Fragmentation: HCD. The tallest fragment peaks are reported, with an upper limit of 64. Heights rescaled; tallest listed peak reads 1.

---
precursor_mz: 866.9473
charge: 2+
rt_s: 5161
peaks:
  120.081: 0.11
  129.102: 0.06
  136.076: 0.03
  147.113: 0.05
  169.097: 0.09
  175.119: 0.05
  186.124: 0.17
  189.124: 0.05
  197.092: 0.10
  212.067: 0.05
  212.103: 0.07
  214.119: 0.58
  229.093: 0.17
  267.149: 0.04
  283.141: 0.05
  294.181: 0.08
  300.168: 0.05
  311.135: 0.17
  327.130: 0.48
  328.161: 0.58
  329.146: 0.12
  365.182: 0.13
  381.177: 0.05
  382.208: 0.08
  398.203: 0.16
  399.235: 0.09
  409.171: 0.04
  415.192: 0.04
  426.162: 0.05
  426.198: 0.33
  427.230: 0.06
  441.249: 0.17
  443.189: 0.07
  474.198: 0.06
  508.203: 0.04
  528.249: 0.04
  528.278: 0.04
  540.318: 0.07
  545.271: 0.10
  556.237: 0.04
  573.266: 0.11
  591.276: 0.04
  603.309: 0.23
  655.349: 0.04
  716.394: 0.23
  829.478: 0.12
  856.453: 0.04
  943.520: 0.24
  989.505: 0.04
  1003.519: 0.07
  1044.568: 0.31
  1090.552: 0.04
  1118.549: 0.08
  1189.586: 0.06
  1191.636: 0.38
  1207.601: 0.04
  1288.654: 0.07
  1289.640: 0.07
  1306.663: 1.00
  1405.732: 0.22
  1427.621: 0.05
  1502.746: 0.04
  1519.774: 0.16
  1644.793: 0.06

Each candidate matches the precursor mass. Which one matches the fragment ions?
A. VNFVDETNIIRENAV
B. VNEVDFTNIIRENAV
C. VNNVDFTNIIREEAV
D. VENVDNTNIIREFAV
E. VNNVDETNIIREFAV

Answer: C

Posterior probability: 0.99
Fragment ions: 1306.66 is y11 | 214.12 is b2 | 328.16 is b3 | 1191.64 is y10 | 1044.57 is y9 | 943.52 is y8 | 603.31 is y5 | 716.39 is y6 | 1405.73 is y12 | 186.12 is a2 | 229.09 is internal NN | 311.14 is b3-NH3 | 1519.77 is y13 | 829.48 is y7 | 329.15 is internal NVD | 120.08 is immonium F | 197.09 is b2-NH3 | 399.24 is a4 | 443.19 is internal NNVD | 1288.65 is y11-H2O | 1289.64 is y11-NH3 | 427.23 is b4 | 300.17 is a3 | 189.12 is y2 | 528.28 is internal IREE | 1502.75 is y13-NH3 | 415.19 is internal REE